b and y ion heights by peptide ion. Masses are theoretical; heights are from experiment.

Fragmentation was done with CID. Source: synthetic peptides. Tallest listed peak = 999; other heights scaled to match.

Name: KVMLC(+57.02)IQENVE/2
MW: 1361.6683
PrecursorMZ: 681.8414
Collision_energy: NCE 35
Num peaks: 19
247.129 30 y2
359.211 30 b3
361.172 10 y3
472.295 180 b4
490.214 40 y4
501.759 20 b8 2+
558.781 190 b9 2+
608.315 999 b10 2+
618.273 120 y5
632.326 90 b5
731.357 40 y6
745.410 200 b6
873.469 110 b7
891.388 70 y7
1002.511 60 b8
1004.472 50 y8
1116.554 100 b9
1135.512 20 y9
1215.622 60 b10

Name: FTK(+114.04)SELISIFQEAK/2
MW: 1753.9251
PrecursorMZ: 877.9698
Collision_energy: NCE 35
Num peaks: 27
347.193 20 y3
475.251 80 y4
491.261 140 b3
524.805 20 y9 2+
578.293 50 b4
622.320 270 y5
640.848 20 b10 2+
704.877 20 b11 2+
707.336 130 b5
735.404 170 y6
753.912 480 y12 2+
769.398 20 b12 2+
804.917 130 b13 2+
820.420 400 b6
822.436 999 y7
933.504 500 b7
935.520 420 y8
1020.536 90 b8
1048.604 270 y9
1133.620 160 b9
1177.646 190 y10
1264.678 450 y11
1280.688 70 b10
1408.747 40 b11
1506.816 20 y12
1537.790 40 b12
1608.827 60 b13

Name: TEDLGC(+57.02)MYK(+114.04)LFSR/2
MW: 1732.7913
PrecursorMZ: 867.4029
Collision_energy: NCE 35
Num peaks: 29
262.151 130 y2
346.124 270 b3
409.219 470 y3
459.209 80 b4
464.256 10 y6 2+
516.230 60 b5
522.303 819 y4
609.792 100 y8 2+
638.302 190 y9 2+
663.297 10 b10 2+
676.261 100 b6
694.844 350 y10 2+
736.831 40 b11 2+
752.358 889 y11 2+
764.441 729 y5
780.347 20 b12 2+
807.301 120 b7
816.879 50 y12 2+
927.505 729 y6
970.365 150 b8
1058.545 579 y7
1212.502 340 b9
1218.576 420 y8
1275.597 999 y9
1325.586 310 b10
1388.681 70 y10
1472.655 270 b11
1503.708 80 y11
1559.687 100 b12

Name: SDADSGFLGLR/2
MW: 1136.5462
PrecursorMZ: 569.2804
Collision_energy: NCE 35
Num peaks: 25
175.119 140 y1
203.066 250 b2
274.103 220 b3
288.203 150 y2
303.192 10 y5 2+
331.703 10 y6 2+
345.224 919 y3
375.219 50 y7 2+
389.130 380 b4
432.732 30 y8 2+
458.309 789 y4
468.251 270 y9 2+
476.162 450 b5
525.764 150 y10 2+
533.184 220 b6
605.377 320 y5
662.398 999 y6
680.252 280 b7
749.430 849 y7
793.336 400 b8
850.358 80 b9
864.457 509 y8
935.495 470 y9
963.442 120 b10
1050.521 10 y10

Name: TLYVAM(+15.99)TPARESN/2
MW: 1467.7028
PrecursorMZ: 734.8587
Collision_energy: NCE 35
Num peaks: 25
215.139 30 b2
378.202 190 b3
387.691 10 y7 2+
461.208 10 y8 2+
477.271 120 b4
496.727 20 y9 2+
505.237 30 y4
546.261 40 y10 2+
548.308 170 b5
560.795 20 b10 2+
576.274 10 y5
625.316 70 b11 2+
627.793 709 y11 2+
668.832 70 b12 2+
673.326 100 y6
684.335 170 y12 2+
695.343 509 b6
774.374 999 y7
796.391 30 b7
921.409 430 y8
992.447 480 y9
1091.515 230 y10
1120.582 20 b10
1249.625 10 b11
1254.578 100 y11

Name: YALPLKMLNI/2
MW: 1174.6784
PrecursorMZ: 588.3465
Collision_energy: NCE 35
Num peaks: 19
235.108 300 b2
246.145 70 y2
348.192 310 b3
359.229 10 y3
414.754 100 y7 2+
445.245 10 b4
465.778 20 b8 2+
471.296 380 y8 2+
490.269 20 y4
522.799 260 b9 2+
558.329 40 b5
618.364 30 y5
686.424 20 b6
731.448 20 y6
817.464 30 b7
828.501 999 y7
930.548 210 b8
941.585 110 y8
1044.591 60 b9

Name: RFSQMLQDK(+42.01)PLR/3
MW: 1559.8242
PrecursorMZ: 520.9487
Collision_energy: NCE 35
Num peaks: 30
175.119 90 y1
193.132 30 y3 2+
260.137 20 b4 2+
278.184 50 y4 2+
288.203 30 y2
304.177 20 b2
325.658 120 b5 2+
335.698 170 y5 2+
382.200 729 b6 2+
385.256 749 y3
391.209 110 b3
399.727 440 y6 2+
446.229 350 b7 2+
456.269 170 y7 2+
503.742 230 b8 2+
555.361 230 y4
585.819 30 y9 2+
588.795 999 b9 2+
629.335 10 y10 2+
637.322 40 b10 2+
650.308 939 b5
670.388 799 y5
693.864 420 b11 2+
702.869 10 y11 2+
763.392 320 b6
798.447 919 y6
891.451 100 b7
911.531 50 y7
1006.477 30 b8
1176.583 20 b9

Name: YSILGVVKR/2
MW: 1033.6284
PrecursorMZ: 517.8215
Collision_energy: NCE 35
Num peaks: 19
175.119 100 y1
251.103 90 b2
279.690 30 y5 2+
303.214 50 y2
336.232 110 y6 2+
364.187 130 b3
392.774 340 y7 2+
402.282 180 y3
430.766 20 b8 2+
436.290 200 y8 2+
477.271 60 b4
501.351 180 y4
558.372 999 y5
633.361 20 b6
671.456 529 y6
732.429 10 b7
784.540 130 y7
860.524 20 b8
871.572 30 y8

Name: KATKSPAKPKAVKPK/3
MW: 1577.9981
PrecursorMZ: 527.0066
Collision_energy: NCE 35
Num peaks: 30
200.139 30 b2
244.166 100 y2
301.187 20 b3
372.261 30 y3
384.261 300 y7 2+
406.753 140 b8 2+
429.282 70 b4
448.308 80 y8 2+
455.279 30 b9 2+
471.329 40 y4
483.827 20 y9 2+
519.327 240 b10 2+
532.353 30 y10 2+
542.366 130 y5
554.846 40 b11 2+
575.869 310 y11 2+
604.380 110 b12 2+
613.367 40 b6
639.916 90 y12 2+
668.427 380 b13 2+
670.461 60 y6
684.404 150 b7
690.440 330 y13 2+
716.954 250 b14 2+
725.959 999 y14 2+
767.514 140 y7
812.499 210 b8
909.552 20 b9
1063.699 20 y10
1207.752 30 b12

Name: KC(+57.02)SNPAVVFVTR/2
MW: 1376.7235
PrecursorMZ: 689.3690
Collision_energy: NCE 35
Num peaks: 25
276.167 20 y2
289.133 60 b2
375.235 50 y3
376.165 30 b3
428.721 50 b8 2+
444.769 40 y8 2+
490.208 40 b4
501.790 10 y9 2+
522.303 210 y4
551.789 10 b10 2+
587.261 20 b5
621.372 280 y5
625.322 130 y11 2+
658.298 60 b6
720.440 110 y6
757.366 90 b7
791.477 80 y7
856.435 90 b8
888.530 999 y8
1002.573 200 y9
1003.503 130 b9
1089.605 460 y10
1102.571 30 b10
1203.619 30 b11
1249.636 460 y11

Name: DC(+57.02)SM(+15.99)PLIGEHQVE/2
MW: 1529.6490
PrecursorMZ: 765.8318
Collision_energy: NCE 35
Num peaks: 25
276.065 50 b2
363.097 30 b3
375.187 10 y3
510.132 160 b4
511.269 30 y9 2+
512.246 100 y4
578.742 20 b10 2+
584.787 20 y10 2+
628.303 70 y11 2+
641.289 40 y5
642.771 60 b11 2+
692.305 380 b12 2+
698.310 999 y6
708.318 50 y12 2+
720.269 120 b6
811.394 200 y7
833.353 519 b7
890.375 30 b8
924.479 20 y8
1019.417 70 b9
1021.531 829 y9
1156.476 20 b10
1168.567 60 y10
1255.599 100 y11
1284.535 30 b11

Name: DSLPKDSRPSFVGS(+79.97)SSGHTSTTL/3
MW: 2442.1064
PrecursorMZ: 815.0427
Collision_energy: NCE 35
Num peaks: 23
316.150 62 b3
450.233 125 b8 2+
522.277 62 y5
615.809 187 b11 2+
656.325 749 b6
659.336 562 y6
665.344 187 b12 2+
680.793 62 y13 2+
693.854 250 b13 2+
716.357 125 y7
724.309 62 y14 2+
743.357 125 b7
772.835 312 y15 2+
803.389 999 y8
894.402 687 y17 2+
899.458 62 b8
951.915 187 y18 2+
961.426 375 b18 2+
1015.963 562 y19 2+
1055.465 250 b20 2+
1064.489 687 y20 2+
1114.441 187 y11
1213.510 62 y12